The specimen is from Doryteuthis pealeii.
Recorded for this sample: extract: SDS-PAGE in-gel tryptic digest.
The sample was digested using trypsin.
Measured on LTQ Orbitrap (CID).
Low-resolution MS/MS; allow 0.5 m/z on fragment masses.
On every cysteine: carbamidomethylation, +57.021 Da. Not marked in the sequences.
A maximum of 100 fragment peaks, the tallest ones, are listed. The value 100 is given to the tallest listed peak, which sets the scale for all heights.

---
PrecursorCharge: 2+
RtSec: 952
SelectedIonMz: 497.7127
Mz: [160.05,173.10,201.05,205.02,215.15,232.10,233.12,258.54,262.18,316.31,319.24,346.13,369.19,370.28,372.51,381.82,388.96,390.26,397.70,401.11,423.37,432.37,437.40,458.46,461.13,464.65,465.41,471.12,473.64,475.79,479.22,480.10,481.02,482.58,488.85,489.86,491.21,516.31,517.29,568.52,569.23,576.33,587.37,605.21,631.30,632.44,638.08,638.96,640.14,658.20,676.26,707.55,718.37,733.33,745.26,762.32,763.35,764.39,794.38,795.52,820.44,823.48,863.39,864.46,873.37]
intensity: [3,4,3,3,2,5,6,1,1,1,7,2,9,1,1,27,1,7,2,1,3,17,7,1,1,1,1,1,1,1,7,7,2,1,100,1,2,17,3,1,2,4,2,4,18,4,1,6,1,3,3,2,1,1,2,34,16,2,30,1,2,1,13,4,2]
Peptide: MTMDFHGR
Confidence in the match: 99%
PTMs: none | Precursor mass error: -5.2 ppm | Explained intensity: 64% | Cleavages seen: 7 of 7 | Protein: Reflectin-like protein B1 (D3UA45) | Precursor neutral mass: 993.411 Da | Stretches of unproven order: none
Peak annotations: 205.02 a2; 232.10 y2; 233.12 b2; 369.19 y3; 370.28 y3 isotope; 381.82 y6^2+; 432.37 y7^2+; 479.22 b4; 488.85 precursor-H2O^2+; 516.31 y4; 517.29 y4 isotope; 631.30 y5; 632.44 y5 isotope; 762.32 y6; 820.44 b7; 863.39 y7; 864.46 y7 isotope